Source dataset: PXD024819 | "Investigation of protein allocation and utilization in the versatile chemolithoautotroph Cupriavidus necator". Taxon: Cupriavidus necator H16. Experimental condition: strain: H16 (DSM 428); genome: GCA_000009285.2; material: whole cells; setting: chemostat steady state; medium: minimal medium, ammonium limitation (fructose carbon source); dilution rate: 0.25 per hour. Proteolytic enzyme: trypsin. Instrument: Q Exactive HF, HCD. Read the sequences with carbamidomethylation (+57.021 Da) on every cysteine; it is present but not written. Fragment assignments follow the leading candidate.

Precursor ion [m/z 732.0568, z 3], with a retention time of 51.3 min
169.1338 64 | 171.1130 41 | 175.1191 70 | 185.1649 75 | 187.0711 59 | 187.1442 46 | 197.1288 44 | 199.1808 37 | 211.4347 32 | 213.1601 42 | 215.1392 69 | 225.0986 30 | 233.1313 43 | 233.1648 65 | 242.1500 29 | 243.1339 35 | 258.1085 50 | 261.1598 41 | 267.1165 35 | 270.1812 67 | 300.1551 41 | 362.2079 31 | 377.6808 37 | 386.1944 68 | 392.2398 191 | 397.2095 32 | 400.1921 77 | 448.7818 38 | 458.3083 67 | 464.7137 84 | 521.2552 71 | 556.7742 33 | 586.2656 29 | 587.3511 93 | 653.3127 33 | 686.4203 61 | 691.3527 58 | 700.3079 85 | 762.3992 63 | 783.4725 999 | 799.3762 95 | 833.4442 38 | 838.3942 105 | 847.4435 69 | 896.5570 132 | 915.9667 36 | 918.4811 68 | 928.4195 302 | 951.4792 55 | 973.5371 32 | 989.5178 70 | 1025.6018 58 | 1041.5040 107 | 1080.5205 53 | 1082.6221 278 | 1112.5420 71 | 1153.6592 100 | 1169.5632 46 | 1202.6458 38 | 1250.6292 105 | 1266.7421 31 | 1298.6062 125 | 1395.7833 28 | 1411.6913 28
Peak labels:
internal PV-CO 169.1338
y1 175.1191
internal LV-CO 185.1649
internal GE 187.0711
internal PV 197.1288
internal LV 213.1601
b2 225.0986
internal LAG 242.1500
internal EL 243.1339
internal AGE 258.1085
internal GEL 300.1551
y7++ 392.2398
internal GELP 397.2095
b7++ 400.1921
y8++ 448.7818
y4 458.3083
b8++ 464.7137
b9++ 521.2552
b10++ 556.7742
b5 586.2656
y5 587.3511
y6 686.4203
b6 700.3079
y7 783.4725
b7 799.3762
y8 896.5570
b8 928.4195
y9 1025.6018
b9 1041.5040
y10 1082.6221
b10 1112.5420
y11 1153.6592
b11 1169.5632
y12 1266.7421
b12 1298.6062
y13 1395.7833
b13 1411.6913
Match: SHITM[+15.9949]NVELAGELPVEALVR (0.99)
Formula: C95H160N26O31S
Calculated mass: 2193.1464 Da
Error: +1.0 ppm
Share of listed intensity explained: 73%
Species: Cupriavidus necator
Observed mass: 2193.149 Da
Likely co-fragmented peptide: TIFIAAGVGSFQPR, 2+, precursor 732.40. Ions: b2 215.1392, b3 362.2079, y6 691.3527, y8 847.4435, y9 918.4811, y10 989.5178